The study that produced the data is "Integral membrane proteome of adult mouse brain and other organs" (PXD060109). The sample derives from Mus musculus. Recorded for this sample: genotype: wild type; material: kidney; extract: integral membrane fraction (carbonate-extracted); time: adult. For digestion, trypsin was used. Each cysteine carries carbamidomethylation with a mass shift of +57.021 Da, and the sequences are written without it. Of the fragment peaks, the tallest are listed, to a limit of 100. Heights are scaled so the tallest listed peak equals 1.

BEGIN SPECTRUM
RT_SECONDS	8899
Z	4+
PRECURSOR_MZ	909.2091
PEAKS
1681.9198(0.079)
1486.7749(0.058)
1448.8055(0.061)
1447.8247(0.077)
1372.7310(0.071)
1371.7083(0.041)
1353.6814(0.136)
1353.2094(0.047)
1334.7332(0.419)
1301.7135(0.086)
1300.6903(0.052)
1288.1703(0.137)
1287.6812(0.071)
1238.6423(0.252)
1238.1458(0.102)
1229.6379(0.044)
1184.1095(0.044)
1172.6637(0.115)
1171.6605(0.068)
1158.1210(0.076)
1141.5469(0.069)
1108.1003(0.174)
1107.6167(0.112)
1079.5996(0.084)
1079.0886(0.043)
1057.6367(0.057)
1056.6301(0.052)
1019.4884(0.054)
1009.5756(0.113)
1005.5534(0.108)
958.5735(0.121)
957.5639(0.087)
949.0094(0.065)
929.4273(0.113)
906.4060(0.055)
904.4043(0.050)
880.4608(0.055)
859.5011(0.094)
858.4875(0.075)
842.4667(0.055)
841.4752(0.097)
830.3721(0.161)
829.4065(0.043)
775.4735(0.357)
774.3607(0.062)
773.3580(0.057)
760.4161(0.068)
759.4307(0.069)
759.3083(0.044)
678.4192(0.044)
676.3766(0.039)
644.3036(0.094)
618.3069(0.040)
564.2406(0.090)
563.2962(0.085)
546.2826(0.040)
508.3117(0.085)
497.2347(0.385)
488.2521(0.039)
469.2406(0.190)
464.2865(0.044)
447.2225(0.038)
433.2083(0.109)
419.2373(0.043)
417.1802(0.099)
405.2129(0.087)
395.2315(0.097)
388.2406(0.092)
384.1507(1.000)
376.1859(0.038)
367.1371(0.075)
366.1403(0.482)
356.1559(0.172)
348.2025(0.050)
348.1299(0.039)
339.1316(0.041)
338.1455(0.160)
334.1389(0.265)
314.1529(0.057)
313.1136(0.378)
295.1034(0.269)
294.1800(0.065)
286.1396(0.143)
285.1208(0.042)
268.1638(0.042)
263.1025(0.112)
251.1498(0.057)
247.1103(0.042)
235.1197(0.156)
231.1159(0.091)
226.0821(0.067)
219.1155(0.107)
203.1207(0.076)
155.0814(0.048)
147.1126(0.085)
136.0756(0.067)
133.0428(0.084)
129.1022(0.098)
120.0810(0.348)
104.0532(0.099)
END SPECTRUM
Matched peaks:
147.1126 y1
294.1800 y2
395.2315 y3
508.3117 y4
678.4192 y6
775.4735 y7
388.2406 y7++
1009.5756 y9
1334.7332 y12
1447.8247 y13
1681.9198 y15
841.4752 y15++
949.0094 y17++
1005.5534 y18++
1079.0886 y19++
1107.6167 y20++
1158.1210 y21++
1238.1458 y22++
1287.6812 y23++
1353.2094 y24++
226.0821 b2
313.1136 b3
384.1507 b4
497.2347 b5
644.3036 b6
830.3721 b8
929.4273 b9
129.1022 y1-H2O
1229.6379 y22-NH3++
1486.7749 y27-H2O++
295.1034 b3-H2O
366.1403 b4-H2O
1141.5469 b11-H2O
285.1208 a3
356.1559 a4
469.2406 a5
155.0814 int PG
203.1207 int VM-CO
231.1159 int VM
235.1197 int PH
251.1498 int HL
263.1025 int FD
268.1638 int PGI
286.1396 int DAV
334.1389 int FDA
348.2025 int PHL
376.1859 int IFD
417.1802 int DAVM
433.2083 int FDAV
447.2225 int AIFD
104.0532 M immonium
120.0810 F immonium
133.0428 C(cam) immonium
1079.5996 y19++ isotope
1238.6423 y22++ isotope
Peptide matches: {"[Gln->pyro-Glu]-QNSAIFDAVMVCTGFLTNPHLPLDSFPGILTFK": "99%"}
Elemental formula: C168H253N39O47S2 | Calculated monoisotopic mass: 3632.8047 Da | Intensity explained: 72% | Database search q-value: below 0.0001 | Protein: Flavin-containing monooxygenase 1 (Fmo1, P50285) | Position in protein: 135-167 | Residues whose order the peaks leave open: Q1-N2, D7-A8, T17-N18, P19-H20, P22-D24, S25-F26, G28-I29
Probably mixed in: MSINAEDVVVGDLVEVK, charge 2, m/z 908.97; its peaks: y8 858.4875, y9 957.5639, y10 1056.6301, y11 1171.6605, y12 1300.6903